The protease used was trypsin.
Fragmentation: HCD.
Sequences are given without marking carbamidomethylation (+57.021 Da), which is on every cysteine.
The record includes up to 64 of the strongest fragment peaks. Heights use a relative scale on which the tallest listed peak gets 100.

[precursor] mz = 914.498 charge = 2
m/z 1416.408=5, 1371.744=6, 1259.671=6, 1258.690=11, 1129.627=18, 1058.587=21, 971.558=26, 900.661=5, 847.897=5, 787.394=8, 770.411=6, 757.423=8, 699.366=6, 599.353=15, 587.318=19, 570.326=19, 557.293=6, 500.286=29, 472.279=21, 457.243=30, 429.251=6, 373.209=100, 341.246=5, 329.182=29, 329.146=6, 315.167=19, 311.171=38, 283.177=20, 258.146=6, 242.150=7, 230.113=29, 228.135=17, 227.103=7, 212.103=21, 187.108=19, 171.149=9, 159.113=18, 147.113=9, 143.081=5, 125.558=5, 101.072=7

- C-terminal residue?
  Lysine (K).

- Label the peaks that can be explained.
  147.11 → y1+
373.21 → y3+
472.28 → y4+
971.56 → y9+
1058.59 → y10+
1129.63 → y11+
1371.74 → y13+
143.08 → b1+
230.11 → b2+
329.18 → b3+
457.24 → b4+
570.33 → b5+
699.37 → b6+
770.41 → b7+
258.15 → y2-H2O+
212.10 → b2-H2O+
311.17 → b3-H2O+
159.11 → int SV-CO
187.11 → int SV
227.10 → int PE
228.14 → int VQ
242.15 → int QL
315.17 → int SVQ
429.25 → int PAFL
500.29 → int PAFLA
599.35 → int PAFLAV
101.07 → immonium Q

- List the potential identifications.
  [Carbamyl]-VSVQLEASPAFLAVPEK
Estimated confidence: probable

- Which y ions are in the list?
  y1, y3, y4, y9, y10, y11 and y13.

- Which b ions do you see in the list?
  b1, b2, b3, b4, b5, b6 and b7.

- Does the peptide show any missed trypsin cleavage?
  No, none.